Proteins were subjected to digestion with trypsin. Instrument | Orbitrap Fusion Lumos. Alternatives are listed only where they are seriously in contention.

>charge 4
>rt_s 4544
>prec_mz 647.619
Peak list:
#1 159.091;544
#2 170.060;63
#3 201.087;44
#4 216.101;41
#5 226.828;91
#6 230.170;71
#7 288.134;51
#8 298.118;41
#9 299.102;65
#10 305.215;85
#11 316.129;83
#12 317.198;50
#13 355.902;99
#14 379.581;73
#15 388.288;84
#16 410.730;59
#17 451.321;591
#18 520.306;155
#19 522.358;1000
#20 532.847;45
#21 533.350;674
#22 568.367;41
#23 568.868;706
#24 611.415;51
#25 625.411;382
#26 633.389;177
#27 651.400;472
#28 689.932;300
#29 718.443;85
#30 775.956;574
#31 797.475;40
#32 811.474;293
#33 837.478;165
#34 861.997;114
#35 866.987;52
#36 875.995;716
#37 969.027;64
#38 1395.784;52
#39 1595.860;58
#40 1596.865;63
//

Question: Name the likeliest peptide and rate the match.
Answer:
  [+304.2071]-GSALK[+304.2071]ALEGDAEWEAK[+304.2071] (very strong)

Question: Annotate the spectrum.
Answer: 451.321: y1, 522.358: y2, 651.400: y3, 837.478: y4, 520.306: b3, 633.389: b4, 533.350: b5²⁺, 568.868: b6²⁺, 625.411: b7²⁺, 689.932: b8²⁺, 718.443: b9²⁺, 775.956: b10²⁺, 811.474: b11²⁺, 875.995: b12²⁺, 969.027: b13²⁺, 317.198: y3-H2O²⁺, 410.730: y4-NH3²⁺, 866.987: b12-H2O²⁺, 201.087: int(AE), 288.134: int(EW-CO), 298.118: int(EW-H2O), 316.129: int(EW), 159.091: W immonium, 305.215: cleaved tag

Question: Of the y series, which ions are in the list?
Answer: y1, y2, y3 and y4.